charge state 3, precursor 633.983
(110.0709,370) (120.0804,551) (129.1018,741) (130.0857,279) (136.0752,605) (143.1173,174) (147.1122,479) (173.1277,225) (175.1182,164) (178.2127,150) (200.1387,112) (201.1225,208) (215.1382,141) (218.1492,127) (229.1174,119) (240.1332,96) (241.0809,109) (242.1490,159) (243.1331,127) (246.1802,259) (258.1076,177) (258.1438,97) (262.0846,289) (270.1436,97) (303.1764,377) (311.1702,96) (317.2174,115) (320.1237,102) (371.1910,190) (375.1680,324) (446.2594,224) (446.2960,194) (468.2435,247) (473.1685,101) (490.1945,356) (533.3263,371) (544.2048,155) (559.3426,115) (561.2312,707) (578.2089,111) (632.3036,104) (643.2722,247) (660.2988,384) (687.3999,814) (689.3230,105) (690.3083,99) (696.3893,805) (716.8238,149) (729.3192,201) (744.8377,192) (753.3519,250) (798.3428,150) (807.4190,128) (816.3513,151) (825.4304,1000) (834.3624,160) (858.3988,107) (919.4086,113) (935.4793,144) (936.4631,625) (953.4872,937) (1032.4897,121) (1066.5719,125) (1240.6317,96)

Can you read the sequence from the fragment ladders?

The precursor m/z of 633.983 at charge 3+ translates to a neutral mass of 1898.927 Da.

y ladder, read from the C-terminal end, beginning with water plus a proton (19.018):
y1 147.1122: +128.0944 = K
y2 246.1802: +99.0680 = V
y4 446.2960: +200.1158 = possibly L/I + S, or T + V
y5 533.3263: +87.0303 = S
y6 696.3893: +163.0630 = Y
y7 825.4304: +129.0411 = E
y8 953.4872: +128.0568 = Q
y9 1066.5719: +113.0847 = L/I
y11 1240.6317: +174.0598 = a mass that would fit S + S
Subtract the last y ion from the whole peptide (MH+): 659.30 = an open gap

b series read N-terminus first; origin at a proton (1.007):
b2 262.0846: +261.0773 = possibly C(+57.02) + T, or M(+15.99) + N
b3 375.1680: +113.0834 = L/I
b4 490.1945: +115.0265 = D
b5 561.2312: +71.0367 = A
b6 660.2988: +99.0676 = V
b8 834.3624: +174.0636 = a mass that would fit S + S

What the steps support is <gap 261.0773>LDAV<gap 174.0636>LQEYS<gap 200.1158>VK; they leave the rest open. Leu and Ile weigh the same, so both are written L.

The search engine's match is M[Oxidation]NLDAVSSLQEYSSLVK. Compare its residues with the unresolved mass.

The gap of 261.0773 is M[Oxidation]N, calculated 261.078.
The gap of 174.0636 is SS, calculated 174.064.
The gap of 200.1158 is SL, calculated 200.116.
The peptide's calculated mass is 1898.930 Da.

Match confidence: 99%
What each peak is:
| m/z | ion |
|---|---|
| 129.1018 | y1-H2O |
| 130.0857 | y1-NH3 |
| 136.0752 | immonium Y |
| 147.1122 | y1 |
| 173.1277 | int. SL-CO |
| 201.1225 | int. SL |
| 215.1382 | y4-NH3 2+ |
| 229.1174 | int. LD |
| 240.1332 | int. AVS-H2O |
| 242.1490 | int. LQ |
| 246.1802 | y2 |
| 258.1076 | int. QE |
| 258.1438 | int. AVS |
| 262.0846 | b2 |
| 311.1702 | b3-CH4SO |
| 371.1910 | int. LQE |
| 375.1680 | b3 |
| 446.2960 | y4 |
| 468.2435 | y8-H2O 2+ |
| 473.1685 | b4-NH3 |
| 490.1945 | b4 |
| 533.3263 | y5 |
| 544.2048 | b5-NH3 |
| 561.2312 | b5 |
| 632.3036 | a6 |
| 643.2722 | b6-NH3 |
| 660.2988 | b6 |
| 696.3893 | y6 |
| 729.3192 | b7-H2O |
| 807.4190 | y7-H2O |
| 816.3513 | b8-H2O |
| 825.4304 | y7 |
| 834.3624 | b8 |
| 935.4793 | y8-H2O |
| 936.4631 | y8-NH3 |
| 953.4872 | y8 |
| 1066.5719 | y9 |
| 1240.6317 | y11 |